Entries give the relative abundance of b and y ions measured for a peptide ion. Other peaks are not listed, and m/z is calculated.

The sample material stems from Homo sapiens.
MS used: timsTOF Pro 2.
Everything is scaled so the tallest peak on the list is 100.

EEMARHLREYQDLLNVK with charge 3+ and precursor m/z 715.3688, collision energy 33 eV
246.181 51 y2
390.133 78 b3
512.261 90 b8^2
586.392 19 y5
617.271 49 b5
701.419 28 y6
779.857 100 b12^2
836.399 85 b13^2
892.941 39 b14^2
949.963 50 b15^2
999.497 32 b16^2
1121.584 54 y9

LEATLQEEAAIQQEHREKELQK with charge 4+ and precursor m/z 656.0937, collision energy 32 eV
243.134 29 b2
314.171 52 b3
388.255 27 y3
415.219 59 b4
465.772 68 y7^2
517.298 26 y4
528.303 23 b5
534.301 62 y8^2
598.823 33 y9^2
645.393 26 y5
656.361 54 b6
662.852 24 y10^2
726.881 46 y11^2
783.423 64 y12^2
785.404 43 b7
818.942 56 y13^2
846.415 43 b15^2
854.460 38 y14^2
914.447 42 b8
918.982 100 y15^2
930.537 19 y7
983.503 74 y16^2
985.484 20 b9
988.987 35 b17^2
1047.532 66 y17^2
1053.035 52 b18^2
1056.521 25 b10
1067.596 17 y8
1104.074 47 y18^2
1154.598 43 y19^2
1196.638 14 y9
1452.755 19 y11
1691.823 15 b15

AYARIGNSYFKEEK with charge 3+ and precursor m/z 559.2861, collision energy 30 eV
235.108 2 b2
276.155 20 y2
340.684 27 y5^2
405.198 27 y3
417.217 40 b8^2
422.216 32 y6^2
462.246 13 b4
465.732 39 y7^2
498.749 21 b9^2
522.753 25 y8^2
533.293 43 y4
551.264 17 y9^2
575.330 13 b5
607.806 12 y10^2
632.352 32 b6
680.361 100 y5
685.857 25 y11^2
700.852 25 b12^2
721.375 74 y12^2
746.394 30 b7
765.373 26 b13^2
802.907 82 y13^2
833.426 24 b8
843.425 30 y6
930.457 8 y7
996.490 13 b9
1044.500 8 y8
1101.521 15 y9
1143.558 15 b10
1214.605 12 y10

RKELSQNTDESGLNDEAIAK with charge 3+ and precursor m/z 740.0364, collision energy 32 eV
402.271 44 y4
509.264 78 y10^2
601.294 18 b10^2
644.810 100 b11^2
908.919 79 b16^2
930.489 46 y9
1017.521 48 y10
1146.564 55 y11
1261.591 27 y12

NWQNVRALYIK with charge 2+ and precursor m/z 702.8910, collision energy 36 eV
260.197 66 y2
301.130 76 b2
429.188 69 b3
536.344 36 y4
543.231 49 b4
607.381 100 y5
642.299 59 b5
763.482 37 y6
798.401 35 b6
862.551 24 y7
869.438 35 b7
976.594 44 y8
982.522 66 b8
1104.652 65 y9
1145.585 90 b9
1258.669 76 b10

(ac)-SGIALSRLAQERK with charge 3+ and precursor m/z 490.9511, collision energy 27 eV
300.155 5 b3
303.214 2 y2
316.180 1 y5^2
364.208 2 b7^2
371.193 5 b4
372.722 2 y6^2
432.257 2 y3
450.772 2 y7^2
456.269 1 b9^2
484.277 1 b5
494.288 12 y8^2
550.830 20 y9^2
560.315 2 y4
571.309 1 b6
586.349 100 y10^2
631.352 4 y5
642.891 6 y11^2
662.870 1 b12^2
671.402 22 y12^2
727.410 1 b7
744.436 2 y6
840.494 1 b8
911.531 1 b9
987.569 1 y8
1039.589 1 b10
1168.632 1 b11

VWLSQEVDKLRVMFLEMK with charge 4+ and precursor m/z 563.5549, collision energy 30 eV
278.153 52 y2
286.155 100 b2
527.283 76 y8^2
583.825 85 y9^2
647.872 67 y10^2
667.348 70 y5
705.386 67 y11^2
743.372 37 b6
754.920 65 y12^2
798.389 10 y6
819.441 16 y13^2
883.471 92 y14^2
897.457 33 y7
926.987 68 y15^2
983.529 54 y16^2

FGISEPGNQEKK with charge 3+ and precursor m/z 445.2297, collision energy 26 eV
275.208 65 y2
400.717 92 y7^2
405.213 78 b4
508.754 74 y9^2
534.256 97 b5
593.807 100 y11^2
646.352 49 y5
703.373 46 y6
800.426 88 y7
1016.501 39 y9

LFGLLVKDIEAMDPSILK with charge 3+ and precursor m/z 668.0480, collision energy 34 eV
260.197 70 y2
261.160 45 b2
318.181 52 b3
373.281 23 y3
431.265 43 b4
437.739 56 y8^2
443.773 48 b8^2
544.349 15 b5
557.366 100 y5
643.418 20 b6
672.393 30 y6
680.363 41 y12^2
729.897 22 y13^2
786.439 21 y14^2
803.433 29 y7
842.981 24 y15^2
871.492 56 y16^2
871.974 45 b16^2
874.470 51 y8
886.540 26 b8
945.026 22 y17^2
999.624 17 b9
1003.513 32 y9
1116.597 17 y10
1128.666 24 b10
1199.703 30 b11
1231.624 18 y11
1359.719 41 y12
1458.787 28 y13